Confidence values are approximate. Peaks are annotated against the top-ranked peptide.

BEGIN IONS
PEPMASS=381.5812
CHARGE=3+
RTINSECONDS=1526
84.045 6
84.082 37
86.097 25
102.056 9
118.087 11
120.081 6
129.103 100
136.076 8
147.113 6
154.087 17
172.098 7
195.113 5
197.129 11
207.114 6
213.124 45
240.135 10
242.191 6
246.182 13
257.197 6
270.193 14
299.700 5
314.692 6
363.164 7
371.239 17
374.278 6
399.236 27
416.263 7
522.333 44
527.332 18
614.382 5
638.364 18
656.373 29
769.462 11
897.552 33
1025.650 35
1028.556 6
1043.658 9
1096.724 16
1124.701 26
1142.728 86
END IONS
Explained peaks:
m/z 118.087: y1 +V
m/z 246.182: y2 +K
m/z 374.278: y3 +K
m/z 270.193: b2 +RL
m/z 399.236: b3 +E
m/z 527.332: b4 +K
m/z 656.373: b5 +E
m/z 769.462: b6 +L
m/z 897.552: b7 +K
m/z 1025.650: b8 +K
m/z 299.700: y5-H2O^2+
m/z 638.364: b5-H2O
m/z 371.239: a3
m/z 1142.728: parent
m/z 84.045: imm(E-H2O)
m/z 84.082: imm(K-NH3)
m/z 86.097: imm(L/I)
m/z 102.056: imm(E)
Call: RLEKELKKV
Confidence: confident
Next best: n/a
PTMs: none
Formula: C51H95N15O14
Theoretical neutral mass: 1141.7183 Da
Explained intensity: 53%
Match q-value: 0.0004
Protein match: Protein bicaudal D homolog 2 (BICD2, Q8TD16)
Position in protein: 501-509
Organism: Homo sapiens
Neutral mass: 1141.722 Da
Residues the ladder does not order: R1-L2

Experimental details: The sample is from Homo sapiens. A protease was not used on the sample before the peptides were measured. MS instrument: orbitrap.